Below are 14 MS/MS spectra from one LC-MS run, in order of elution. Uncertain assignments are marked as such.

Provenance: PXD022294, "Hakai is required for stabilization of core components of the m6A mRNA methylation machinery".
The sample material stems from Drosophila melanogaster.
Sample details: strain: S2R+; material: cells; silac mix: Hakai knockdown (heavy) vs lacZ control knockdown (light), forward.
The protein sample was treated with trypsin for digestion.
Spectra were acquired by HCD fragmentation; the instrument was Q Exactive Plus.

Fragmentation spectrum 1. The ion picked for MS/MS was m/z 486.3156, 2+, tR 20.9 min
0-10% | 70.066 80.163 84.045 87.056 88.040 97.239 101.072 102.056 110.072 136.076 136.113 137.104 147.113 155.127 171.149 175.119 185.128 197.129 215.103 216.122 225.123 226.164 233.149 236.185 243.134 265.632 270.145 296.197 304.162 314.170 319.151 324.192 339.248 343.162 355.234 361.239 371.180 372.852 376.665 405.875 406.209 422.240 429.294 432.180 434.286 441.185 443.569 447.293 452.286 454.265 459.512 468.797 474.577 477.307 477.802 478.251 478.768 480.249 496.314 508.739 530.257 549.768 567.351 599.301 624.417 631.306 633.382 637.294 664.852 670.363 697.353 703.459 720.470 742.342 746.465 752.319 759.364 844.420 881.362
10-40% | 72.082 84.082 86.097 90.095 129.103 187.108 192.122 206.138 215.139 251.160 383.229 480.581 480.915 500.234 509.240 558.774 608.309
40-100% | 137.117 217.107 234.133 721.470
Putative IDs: {"NK[Label:13C(6)15N(2)]PTAIIAK[Label:13C(6)15N(2)]": "99%"}
Interpreted peaks:
m/z 155.127: y1
m/z 226.164: y2
m/z 339.248: y3
m/z 624.417: y6
m/z 721.470: y7
m/z 361.239: y7²⁺
m/z 429.294: y8²⁺
m/z 251.160: b2
m/z 633.382: b6
m/z 746.465: b7
m/z 137.117: y1-H2O
m/z 703.459: y7-H2O
m/z 233.149: b2-H2O
m/z 234.133: b2-NH3
m/z 87.056: a1
m/z 477.307: prec-H2O²⁺
m/z 477.802: prec-NH3²⁺
m/z 270.145: int PTA
m/z 383.229: int PTAI
m/z 496.314: int PTAII
m/z 567.351: int PTAIIA
m/z 70.066: imm P
m/z 86.097: imm L/I

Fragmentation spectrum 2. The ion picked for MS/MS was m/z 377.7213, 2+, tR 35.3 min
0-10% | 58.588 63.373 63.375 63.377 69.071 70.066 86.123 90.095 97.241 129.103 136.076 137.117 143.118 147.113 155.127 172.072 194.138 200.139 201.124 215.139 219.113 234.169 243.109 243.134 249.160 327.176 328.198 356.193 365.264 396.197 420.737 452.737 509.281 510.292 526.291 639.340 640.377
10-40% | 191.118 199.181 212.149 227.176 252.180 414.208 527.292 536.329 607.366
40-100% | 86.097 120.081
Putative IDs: {"FAGNIPK[Label:13C(6)15N(2)]": "99%"}
Interpreted peaks:
m/z 155.127: y1
m/z 252.180: y2
m/z 365.264: y3
m/z 536.329: y5
m/z 607.366: y6
m/z 219.113: b2
m/z 137.117: y1-H2O
m/z 234.169: y2-H2O
m/z 191.118: a2
m/z 172.072: int GN
m/z 243.109: int AGN
m/z 356.193: int AGNI
m/z 70.066: imm P
m/z 86.097: imm L/I
m/z 120.081: imm F

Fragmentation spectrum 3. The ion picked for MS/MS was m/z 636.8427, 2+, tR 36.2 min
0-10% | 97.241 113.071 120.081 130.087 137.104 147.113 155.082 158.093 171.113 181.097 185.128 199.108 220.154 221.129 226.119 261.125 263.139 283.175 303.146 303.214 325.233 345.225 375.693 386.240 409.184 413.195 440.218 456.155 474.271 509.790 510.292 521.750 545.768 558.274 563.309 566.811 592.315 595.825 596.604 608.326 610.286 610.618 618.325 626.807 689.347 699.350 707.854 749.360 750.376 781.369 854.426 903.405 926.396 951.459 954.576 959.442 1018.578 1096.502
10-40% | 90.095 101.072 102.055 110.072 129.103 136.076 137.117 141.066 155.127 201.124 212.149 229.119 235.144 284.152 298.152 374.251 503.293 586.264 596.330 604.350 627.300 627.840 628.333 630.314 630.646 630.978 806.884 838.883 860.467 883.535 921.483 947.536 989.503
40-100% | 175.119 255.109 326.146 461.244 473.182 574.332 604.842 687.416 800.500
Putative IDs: {"[Delta:H(2)C(2)]-GGNAM[Oxidation]IIAEAKR": "90%"}
Interpreted peaks:
m/z 175.119: y1
m/z 303.214: y2
m/z 374.251: y3
m/z 503.293: y4
m/z 574.332: y5
m/z 687.416: y6
m/z 800.500: y7
m/z 947.536: y8
m/z 474.271: y8²⁺
m/z 1018.578: y9
m/z 509.790: y9²⁺
m/z 566.811: y10²⁺
m/z 141.066: b2
m/z 255.109: b3
m/z 326.146: b4
m/z 473.182: b5
m/z 586.264: b6
m/z 699.350: b7
m/z 158.093: y1-NH3
m/z 883.535: y8-CH4SO
m/z 954.576: y9-CH4SO
m/z 409.184: b5-CH4SO
m/z 456.155: b5-NH3
m/z 113.071: a2
m/z 298.152: a4
m/z 558.274: a6
m/z 604.842: prec-CH4SO²⁺
m/z 627.840: prec-H2O²⁺
m/z 628.333: prec-NH3²⁺
m/z 102.055: imm E
m/z 510.292: y9²⁺ iso1

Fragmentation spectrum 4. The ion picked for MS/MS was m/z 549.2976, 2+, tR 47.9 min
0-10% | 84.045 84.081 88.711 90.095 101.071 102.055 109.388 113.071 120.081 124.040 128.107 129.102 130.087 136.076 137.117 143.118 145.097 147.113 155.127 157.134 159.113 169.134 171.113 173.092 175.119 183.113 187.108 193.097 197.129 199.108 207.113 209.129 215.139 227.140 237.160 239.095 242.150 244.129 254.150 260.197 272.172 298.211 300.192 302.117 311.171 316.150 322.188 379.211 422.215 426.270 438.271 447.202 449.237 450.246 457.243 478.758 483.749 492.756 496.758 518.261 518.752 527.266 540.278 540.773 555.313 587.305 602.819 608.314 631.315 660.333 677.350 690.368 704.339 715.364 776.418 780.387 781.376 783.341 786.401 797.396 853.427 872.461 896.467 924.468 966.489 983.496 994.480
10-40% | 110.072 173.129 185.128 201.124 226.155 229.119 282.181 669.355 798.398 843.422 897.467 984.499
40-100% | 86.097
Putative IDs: {"ISVENEQLR[Label:13C(6)15N(4)]": "99%"}
Interpreted peaks:
m/z 185.128: y1
m/z 298.211: y2
m/z 426.270: y3
m/z 555.313: y4
m/z 669.355: y5
m/z 798.398: y6
m/z 897.467: y7
m/z 449.237: y7²⁺
m/z 984.499: y8
m/z 492.756: y8²⁺
m/z 201.124: b2
m/z 300.192: b3
m/z 780.387: y6-H2O
m/z 781.376: y6-NH3
m/z 966.489: y8-H2O
m/z 483.749: y8-H2O²⁺
m/z 183.113: b2-H2O
m/z 282.181: b3-H2O
m/z 173.129: a2
m/z 159.113: int SV-CO
m/z 187.108: int SV
m/z 229.119: int VE
m/z 242.150: int QL
m/z 316.150: int SVE
m/z 84.045: imm E-H2O
m/z 86.097: imm L/I
m/z 101.071: imm Q
m/z 102.055: imm E

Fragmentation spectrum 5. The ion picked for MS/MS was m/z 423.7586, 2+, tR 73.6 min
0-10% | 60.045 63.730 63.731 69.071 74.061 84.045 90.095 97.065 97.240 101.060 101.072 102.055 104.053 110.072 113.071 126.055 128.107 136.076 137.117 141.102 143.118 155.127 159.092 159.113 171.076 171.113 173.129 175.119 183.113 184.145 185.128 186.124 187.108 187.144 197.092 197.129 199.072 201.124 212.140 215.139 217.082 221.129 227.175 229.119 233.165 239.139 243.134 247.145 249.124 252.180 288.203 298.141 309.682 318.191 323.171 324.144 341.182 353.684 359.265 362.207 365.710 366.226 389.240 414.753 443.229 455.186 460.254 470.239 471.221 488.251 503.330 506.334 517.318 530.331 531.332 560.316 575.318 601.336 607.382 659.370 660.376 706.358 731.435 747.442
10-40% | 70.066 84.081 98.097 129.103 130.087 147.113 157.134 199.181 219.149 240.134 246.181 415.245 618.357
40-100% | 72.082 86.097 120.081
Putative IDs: {"[Delta:H(2)C(2)]-VNTFIVK": "80%", "other": "20%"}
Interpreted peaks:
m/z 147.113: y1
m/z 246.181: y2
m/z 359.265: y3
m/z 506.334: y4
m/z 607.382: y5
m/z 240.134: b2
m/z 341.182: b3
m/z 488.251: b4
m/z 601.336: b5
m/z 129.103: y1-H2O
m/z 130.087: y1-NH3
m/z 323.171: b3-H2O
m/z 470.239: b4-H2O
m/z 471.221: b4-NH3
m/z 98.097: a1
m/z 212.140: a2
m/z 460.254: a4
m/z 414.753: prec-H2O²⁺
m/z 415.245: prec-NH3²⁺
m/z 221.129: int TF-CO
m/z 249.124: int TF
m/z 362.207: int TFI
m/z 72.082: imm V
m/z 74.061: imm T
m/z 84.081: imm K-NH3
m/z 86.097: imm L/I
m/z 120.081: imm F

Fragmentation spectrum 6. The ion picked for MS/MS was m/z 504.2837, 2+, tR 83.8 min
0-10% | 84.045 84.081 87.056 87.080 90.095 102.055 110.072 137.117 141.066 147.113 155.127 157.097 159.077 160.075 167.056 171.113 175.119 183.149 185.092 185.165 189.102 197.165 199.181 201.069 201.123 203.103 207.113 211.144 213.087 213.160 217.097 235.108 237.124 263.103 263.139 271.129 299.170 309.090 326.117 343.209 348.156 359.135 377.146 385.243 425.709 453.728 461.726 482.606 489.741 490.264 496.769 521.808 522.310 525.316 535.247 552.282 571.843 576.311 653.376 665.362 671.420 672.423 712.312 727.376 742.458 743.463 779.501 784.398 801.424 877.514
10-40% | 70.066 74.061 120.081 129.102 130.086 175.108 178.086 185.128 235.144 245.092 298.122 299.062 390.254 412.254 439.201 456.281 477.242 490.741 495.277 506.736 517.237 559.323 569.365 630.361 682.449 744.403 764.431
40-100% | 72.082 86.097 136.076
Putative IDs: {"C[Nethylmaleimide]PIIAVTR[Label:13C(6)15N(4)]": "99%"}
Interpreted peaks:
m/z 185.128: y1
m/z 385.243: y3
m/z 456.281: y4
m/z 569.365: y5
m/z 682.449: y6
m/z 779.501: y7
m/z 390.254: y7²⁺
m/z 326.117: b2
m/z 439.201: b3
m/z 552.282: b4
m/z 201.069: a1
m/z 298.122: a2
m/z 495.277: prec-H2O²⁺
m/z 70.066: imm P
m/z 72.082: imm V
m/z 74.061: imm T
m/z 86.097: imm L/I

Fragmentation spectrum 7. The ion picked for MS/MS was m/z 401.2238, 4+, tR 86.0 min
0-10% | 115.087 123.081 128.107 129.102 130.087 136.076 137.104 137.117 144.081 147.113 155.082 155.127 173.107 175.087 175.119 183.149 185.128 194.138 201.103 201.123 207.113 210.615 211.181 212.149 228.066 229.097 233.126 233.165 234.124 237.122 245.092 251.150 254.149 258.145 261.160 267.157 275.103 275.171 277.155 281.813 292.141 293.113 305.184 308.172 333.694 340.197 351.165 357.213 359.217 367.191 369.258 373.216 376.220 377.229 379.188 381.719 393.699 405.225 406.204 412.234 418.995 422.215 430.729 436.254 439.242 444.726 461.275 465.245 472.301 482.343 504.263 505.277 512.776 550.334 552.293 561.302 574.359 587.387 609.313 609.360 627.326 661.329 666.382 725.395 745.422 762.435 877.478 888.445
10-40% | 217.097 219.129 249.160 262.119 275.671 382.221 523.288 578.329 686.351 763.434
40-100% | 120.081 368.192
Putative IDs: {"SR[Label:13C(6)15N(4)]NPLFNPGHIFGK[Label:13C(6)15N(2)]": "99%"}
Interpreted peaks:
m/z 155.127: y1
m/z 212.149: y2
m/z 359.217: y3
m/z 472.301: y4
m/z 609.360: y5
m/z 305.184: y5²⁺
m/z 666.382: y6
m/z 333.694: y6²⁺
m/z 763.434: y7
m/z 382.221: y7²⁺
m/z 877.478: y8
m/z 439.242: y8²⁺
m/z 512.776: y9²⁺
m/z 412.234: y11³⁺
m/z 254.149: b2
m/z 368.192: b3
m/z 465.245: b4
m/z 233.126: b4²⁺
m/z 578.329: b5
m/z 725.395: b6
m/z 137.117: y1-H2O
m/z 194.138: y2-H2O
m/z 430.729: y8-NH3²⁺
m/z 504.263: y9-NH3²⁺
m/z 237.122: b2-NH3
m/z 351.165: b3-NH3
m/z 561.302: b5-NH3
m/z 340.197: a3
m/z 550.334: a5
m/z 155.082: int PG
m/z 233.165: int LF-CO
m/z 234.124: int FN-CO
m/z 251.150: int HI
m/z 261.160: int LF
m/z 262.119: int FN
m/z 292.141: int PGH
m/z 308.172: int GHI
m/z 405.225: int PGHI
m/z 552.293: int PGHIF
m/z 609.313: int PGHIFG
m/z 120.081: imm F

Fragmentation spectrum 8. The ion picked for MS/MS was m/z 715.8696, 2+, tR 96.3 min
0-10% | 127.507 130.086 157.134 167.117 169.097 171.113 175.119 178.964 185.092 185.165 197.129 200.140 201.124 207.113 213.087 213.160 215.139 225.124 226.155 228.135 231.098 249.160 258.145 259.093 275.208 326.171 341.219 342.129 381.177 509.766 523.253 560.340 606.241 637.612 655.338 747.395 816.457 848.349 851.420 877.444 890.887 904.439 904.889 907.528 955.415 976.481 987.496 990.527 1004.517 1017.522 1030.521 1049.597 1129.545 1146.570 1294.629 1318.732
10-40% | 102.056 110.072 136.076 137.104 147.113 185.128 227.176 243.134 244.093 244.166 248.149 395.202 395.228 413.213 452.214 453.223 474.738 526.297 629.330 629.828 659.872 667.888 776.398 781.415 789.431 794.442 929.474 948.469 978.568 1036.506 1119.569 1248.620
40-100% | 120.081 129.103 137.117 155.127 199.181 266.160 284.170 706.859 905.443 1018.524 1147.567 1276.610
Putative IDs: {"R[Label:13C(6)15N(4)]LDSFFEIEEK[Label:13C(6)15N(2)]": "99%"}
Interpreted peaks:
m/z 155.127: y1
m/z 284.170: y2
m/z 413.213: y3
m/z 526.297: y4
m/z 655.338: y5
m/z 1036.506: y8
m/z 395.228: b3
m/z 629.330: b5
m/z 776.398: b6
m/z 905.443: b7
m/z 453.223: b7²⁺
m/z 1018.524: b8
m/z 509.766: b8²⁺
m/z 1147.567: b9
m/z 1276.610: b10
m/z 137.117: y1-H2O
m/z 266.160: y2-H2O
m/z 395.202: y3-H2O
m/z 877.444: a7
m/z 990.527: a8
m/z 1119.569: a9
m/z 1248.620: a10
m/z 706.859: prec-H2O²⁺
m/z 215.139: int EI-CO
m/z 225.124: int EI-H2O
m/z 231.098: int EE-CO
m/z 243.134: int EI
m/z 259.093: int EE
m/z 102.056: imm E
m/z 120.081: imm F

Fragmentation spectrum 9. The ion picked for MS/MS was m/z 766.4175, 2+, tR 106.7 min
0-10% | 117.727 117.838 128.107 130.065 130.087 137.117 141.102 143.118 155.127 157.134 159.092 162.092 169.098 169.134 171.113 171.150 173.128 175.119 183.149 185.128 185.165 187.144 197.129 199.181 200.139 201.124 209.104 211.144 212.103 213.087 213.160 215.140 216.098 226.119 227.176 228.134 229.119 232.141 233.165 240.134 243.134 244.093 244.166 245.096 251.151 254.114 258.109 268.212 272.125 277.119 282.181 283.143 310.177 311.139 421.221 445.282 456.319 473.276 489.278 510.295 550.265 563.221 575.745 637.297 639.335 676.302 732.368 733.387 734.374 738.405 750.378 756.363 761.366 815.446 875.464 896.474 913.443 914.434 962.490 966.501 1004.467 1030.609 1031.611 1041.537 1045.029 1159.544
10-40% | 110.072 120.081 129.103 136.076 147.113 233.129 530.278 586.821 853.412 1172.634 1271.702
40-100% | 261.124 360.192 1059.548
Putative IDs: {"[Delta:H(2)C(2)]-AYVIPSHVESLYK": "80%", "other": "20%"}
Interpreted peaks:
m/z 147.113: y1
m/z 310.177: y2
m/z 510.295: y4
m/z 639.335: y5
m/z 738.405: y6
m/z 875.464: y7
m/z 962.490: y8
m/z 1059.548: y9
m/z 530.278: y9²⁺
m/z 1172.634: y10
m/z 586.821: y10²⁺
m/z 1271.702: y11
m/z 261.124: b2
m/z 360.192: b3
m/z 473.276: b4
m/z 129.103: y1-H2O
m/z 130.087: y1-NH3
m/z 1041.537: y9-H2O
m/z 233.129: a2
m/z 445.282: a4
m/z 173.128: int SL-CO
m/z 183.149: int IP-CO
m/z 185.165: int VI-CO
m/z 201.124: int SL
m/z 211.144: int IP
m/z 213.160: int VI
m/z 229.119: int VE
m/z 421.221: int PSHV
m/z 550.265: int PSHVE
m/z 637.297: int PSHVES
m/z 110.072: imm H
m/z 136.076: imm Y

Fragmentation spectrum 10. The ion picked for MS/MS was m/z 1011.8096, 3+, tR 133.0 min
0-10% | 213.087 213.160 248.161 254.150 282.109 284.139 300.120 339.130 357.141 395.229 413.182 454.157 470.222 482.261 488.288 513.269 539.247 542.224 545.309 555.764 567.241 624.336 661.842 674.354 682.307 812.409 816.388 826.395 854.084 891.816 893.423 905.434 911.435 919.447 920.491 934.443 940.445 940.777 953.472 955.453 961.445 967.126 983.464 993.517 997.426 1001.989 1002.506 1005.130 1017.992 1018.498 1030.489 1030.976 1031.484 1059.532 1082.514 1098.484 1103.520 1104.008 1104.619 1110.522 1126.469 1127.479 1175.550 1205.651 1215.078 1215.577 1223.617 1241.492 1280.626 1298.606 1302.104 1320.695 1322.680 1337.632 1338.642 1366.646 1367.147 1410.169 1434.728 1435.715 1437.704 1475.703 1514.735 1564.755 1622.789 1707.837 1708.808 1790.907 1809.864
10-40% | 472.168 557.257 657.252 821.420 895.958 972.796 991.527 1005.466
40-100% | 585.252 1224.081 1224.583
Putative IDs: {"DPSGDLPWEEDPAGKDVLHFSDAASFTK as its M+2 isotope": "99%"}
Interpreted peaks:
m/z 248.161: y2
m/z 395.229: y3
m/z 482.261: y4
m/z 624.336: y6
m/z 826.395: y8
m/z 1110.522: y10
m/z 555.764: y10²⁺
m/z 1223.617: y11
m/z 1322.680: y12
m/z 661.842: y12²⁺
m/z 1437.704: y13
m/z 1790.907: y17
m/z 895.958: y17²⁺
m/z 953.472: y18²⁺
m/z 1017.992: y19²⁺
m/z 1082.514: y20²⁺
m/z 1175.550: y21²⁺
m/z 1224.081: y22²⁺
m/z 1280.626: y23²⁺
m/z 1366.646: y25²⁺
m/z 911.435: y25³⁺
m/z 1410.169: y26²⁺
m/z 940.445: y26³⁺
m/z 972.796: y27³⁺
m/z 213.087: b2
m/z 300.120: b3
m/z 357.141: b4
m/z 472.168: b5
m/z 585.252: b6
m/z 682.307: b7
m/z 997.426: b9
m/z 1126.469: b10
m/z 1241.492: b11
m/z 961.445: b18²⁺
m/z 1103.520: b20²⁺
m/z 955.453: y9-H2O
m/z 1215.078: y22-H2O²⁺
m/z 1215.577: y22-NH3²⁺
m/z 282.109: b3-H2O
m/z 339.130: b4-H2O
m/z 454.157: b5-H2O
m/z 567.241: b6-H2O
m/z 557.257: a6
m/z 1005.130: prec-H2O³⁺
m/z 1005.466: prec-NH3³⁺
m/z 213.160: int VL
m/z 284.139: int PW
m/z 413.182: int PWE
m/z 470.222: int PSGDL
m/z 542.224: int PWEE
m/z 657.252: int PWEED
m/z 940.777: y26³⁺ iso1
m/z 1018.498: y19²⁺ iso1
m/z 1127.479: b10 iso1
m/z 1224.583: y22²⁺ iso1
m/z 1367.147: y25²⁺ iso1

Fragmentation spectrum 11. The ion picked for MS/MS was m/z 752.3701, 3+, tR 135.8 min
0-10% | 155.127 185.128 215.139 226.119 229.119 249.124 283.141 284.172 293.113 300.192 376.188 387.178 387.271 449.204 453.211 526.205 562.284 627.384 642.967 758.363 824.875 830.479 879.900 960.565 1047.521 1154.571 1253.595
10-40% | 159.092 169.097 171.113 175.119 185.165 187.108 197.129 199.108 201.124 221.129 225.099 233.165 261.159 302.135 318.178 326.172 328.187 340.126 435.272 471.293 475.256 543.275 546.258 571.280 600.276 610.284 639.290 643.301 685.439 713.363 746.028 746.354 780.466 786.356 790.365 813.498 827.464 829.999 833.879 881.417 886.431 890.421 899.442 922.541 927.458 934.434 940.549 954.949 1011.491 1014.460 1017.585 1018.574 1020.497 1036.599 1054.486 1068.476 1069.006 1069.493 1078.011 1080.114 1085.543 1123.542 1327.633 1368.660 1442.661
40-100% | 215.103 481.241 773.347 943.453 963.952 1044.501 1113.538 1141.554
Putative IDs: {"VDIFLSHDWPTGIYEYGNK as its M+1 isotope": "99%"}
Interpreted peaks:
m/z 261.159: y2
m/z 318.178: y3
m/z 481.241: y4
m/z 610.284: y5
m/z 773.347: y6
m/z 387.178: y6²⁺
m/z 886.431: y7
m/z 943.453: y8
m/z 1044.501: y9
m/z 1141.554: y10
m/z 571.280: y10²⁺
m/z 1327.633: y11
m/z 1442.661: y12
m/z 790.365: y13²⁺
m/z 833.879: y14²⁺
m/z 890.421: y15²⁺
m/z 963.952: y16²⁺
m/z 1020.497: y17²⁺
m/z 1078.011: y18²⁺
m/z 215.103: b2
m/z 328.187: b3
m/z 475.256: b4
m/z 927.458: b8
m/z 1113.538: b9
m/z 1368.660: b12
m/z 1054.486: b18²⁺
m/z 1123.542: y10-H2O
m/z 824.875: y14-H2O²⁺
m/z 881.417: y15-H2O²⁺
m/z 954.949: y16-H2O²⁺
m/z 1011.491: y17-H2O²⁺
m/z 1069.006: y18-H2O²⁺
m/z 1069.493: y18-NH3²⁺
m/z 187.108: a2
m/z 300.192: a3
m/z 1085.543: a9
m/z 746.028: prec-H2O³⁺
m/z 746.354: prec-NH3³⁺
m/z 171.113: int GI
m/z 199.108: int PT
m/z 201.124: int LS
m/z 225.099: int SH
m/z 229.119: int DI
m/z 293.113: int YE
m/z 340.126: int SHD
m/z 376.188: int DIF
m/z 453.211: int LSHD
m/z 526.205: int SHDW
m/z 159.092: imm W

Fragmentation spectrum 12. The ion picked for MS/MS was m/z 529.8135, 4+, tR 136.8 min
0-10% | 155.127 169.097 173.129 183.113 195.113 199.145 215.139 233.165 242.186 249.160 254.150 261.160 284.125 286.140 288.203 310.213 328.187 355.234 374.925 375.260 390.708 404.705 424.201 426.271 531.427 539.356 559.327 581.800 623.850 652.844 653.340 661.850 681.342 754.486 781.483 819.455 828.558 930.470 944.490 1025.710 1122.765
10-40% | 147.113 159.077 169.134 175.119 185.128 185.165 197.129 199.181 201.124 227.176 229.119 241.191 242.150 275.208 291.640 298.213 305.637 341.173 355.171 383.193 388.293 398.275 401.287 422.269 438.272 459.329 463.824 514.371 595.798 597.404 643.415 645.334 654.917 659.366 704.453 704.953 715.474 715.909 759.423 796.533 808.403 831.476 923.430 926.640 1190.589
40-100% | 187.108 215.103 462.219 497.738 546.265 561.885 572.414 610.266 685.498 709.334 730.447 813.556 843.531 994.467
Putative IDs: {"[Delta:H(2)C(2)]-IM[Oxidation]HGEVVDAPVLQILAIKK": "25%", "other": "75%"}
Interpreted peaks:
m/z 147.113: y1
m/z 275.208: y2
m/z 388.293: y3
m/z 459.329: y4
m/z 572.414: y5
m/z 685.498: y6
m/z 813.556: y7
m/z 926.640: y8
m/z 463.824: y8²⁺
m/z 1025.710: y9
m/z 1122.765: y10
m/z 561.885: y10²⁺
m/z 374.925: y10³⁺
m/z 597.404: y11²⁺
m/z 654.917: y12²⁺
m/z 704.453: y13²⁺
m/z 424.201: b3
m/z 610.266: b5
m/z 305.637: b5²⁺
m/z 709.334: b6
m/z 355.171: b6²⁺
m/z 808.403: b7
m/z 404.705: b7²⁺
m/z 923.430: b8
m/z 462.219: b8²⁺
m/z 994.467: b9
m/z 497.738: b9²⁺
m/z 546.265: b10²⁺
m/z 1190.589: b11
m/z 595.798: b11²⁺
m/z 796.533: y7-NH3
m/z 645.334: b6-CH4SO
m/z 930.470: b9-CH4SO
m/z 681.342: a6
m/z 169.097: int AP
m/z 169.134: int PV-CO
m/z 185.128: int LA
m/z 187.108: int VD-CO
m/z 197.129: int PV
m/z 199.145: int VV
m/z 199.181: int IL-CO
m/z 201.124: int EV-CO
m/z 215.103: int VD
m/z 227.176: int IL
m/z 229.119: int EV
m/z 242.150: int LQ
m/z 242.186: int IK
m/z 284.125: int DAP
m/z 286.140: int GEV
m/z 298.213: int ILA
m/z 310.213: int PVL
m/z 328.187: int EVV
m/z 355.234: int LQI
m/z 383.193: int VDAP
m/z 426.271: int QILA
m/z 438.272: int PVLQ
m/z 375.260: y10³⁺ iso1
m/z 704.953: y13²⁺ iso1

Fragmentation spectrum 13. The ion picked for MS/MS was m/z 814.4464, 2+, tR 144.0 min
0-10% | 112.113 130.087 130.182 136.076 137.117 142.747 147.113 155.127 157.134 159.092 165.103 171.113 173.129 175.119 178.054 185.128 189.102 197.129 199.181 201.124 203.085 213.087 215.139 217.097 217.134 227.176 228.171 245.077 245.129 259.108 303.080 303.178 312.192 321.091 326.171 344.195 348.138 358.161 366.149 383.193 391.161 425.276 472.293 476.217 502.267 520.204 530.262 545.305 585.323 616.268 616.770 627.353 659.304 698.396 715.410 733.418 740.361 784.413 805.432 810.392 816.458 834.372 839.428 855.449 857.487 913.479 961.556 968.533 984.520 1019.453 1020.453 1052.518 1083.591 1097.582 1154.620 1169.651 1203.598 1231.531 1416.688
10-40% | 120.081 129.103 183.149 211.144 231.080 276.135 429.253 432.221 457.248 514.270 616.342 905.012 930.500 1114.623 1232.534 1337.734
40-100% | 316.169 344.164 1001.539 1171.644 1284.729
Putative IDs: {"[Acetyl]-MGLIGLANTVAIEGAR": "90%"}
Interpreted peaks:
m/z 175.119: y1
m/z 303.178: y3
m/z 432.221: y4
m/z 545.305: y5
m/z 616.342: y6
m/z 715.410: y7
m/z 816.458: y8
m/z 930.500: y9
m/z 1001.539: y10
m/z 1114.623: y11
m/z 1171.644: y12
m/z 1284.729: y13
m/z 231.080: b2
m/z 344.164: b3
m/z 457.248: b4
m/z 514.270: b5
m/z 627.353: b6
m/z 698.396: b7
m/z 913.479: b9
m/z 1083.591: b11
m/z 984.520: y10-NH3
m/z 1154.620: y12-NH3
m/z 203.085: a2
m/z 316.169: a3
m/z 429.253: a4
m/z 157.134: int LA-CO
m/z 171.113: int GL
m/z 173.129: int TV-CO
m/z 185.128: int LA
m/z 199.181: int LI-CO
m/z 201.124: int TV
m/z 227.176: int LI

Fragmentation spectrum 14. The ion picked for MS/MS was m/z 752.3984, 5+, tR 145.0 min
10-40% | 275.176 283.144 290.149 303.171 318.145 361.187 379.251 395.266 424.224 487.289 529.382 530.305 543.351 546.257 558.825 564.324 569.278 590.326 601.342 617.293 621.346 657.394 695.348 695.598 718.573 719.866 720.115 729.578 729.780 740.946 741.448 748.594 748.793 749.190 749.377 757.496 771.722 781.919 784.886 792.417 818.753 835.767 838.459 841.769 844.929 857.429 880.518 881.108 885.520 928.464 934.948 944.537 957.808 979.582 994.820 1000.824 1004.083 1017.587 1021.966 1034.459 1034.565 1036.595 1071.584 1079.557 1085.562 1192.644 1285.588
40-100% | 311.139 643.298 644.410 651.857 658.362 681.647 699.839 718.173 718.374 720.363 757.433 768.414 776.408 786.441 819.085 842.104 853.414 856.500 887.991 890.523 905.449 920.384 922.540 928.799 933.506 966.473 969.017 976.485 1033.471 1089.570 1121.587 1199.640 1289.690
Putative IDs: {"LGPLKLEEVHADPYIVIYHDAMYDSEIDLIKR as its M+2 isotope": "99%"}
Interpreted peaks:
m/z 529.382: y4
m/z 644.410: y5
m/z 757.496: y6
m/z 379.251: y6²⁺
m/z 487.289: y8²⁺
m/z 784.886: y13²⁺
m/z 853.414: y14²⁺
m/z 569.278: y14³⁺
m/z 934.948: y15²⁺
m/z 818.753: y20³⁺
m/z 880.518: b8
m/z 979.582: b9
m/z 558.825: b10²⁺
m/z 651.857: b12²⁺
m/z 781.919: b14²⁺
m/z 838.459: b15²⁺
m/z 887.991: b16²⁺
m/z 944.537: b17²⁺
m/z 768.414: b20³⁺
m/z 835.767: b22³⁺
m/z 928.464: b24³⁺
m/z 718.374: y12-H2O²⁺
m/z 748.594: prec-NH3⁵⁺
m/z 748.793: prec-NH3⁵⁺ iso1
m/z 819.085: y20³⁺ iso1
m/z 928.799: b24³⁺ iso1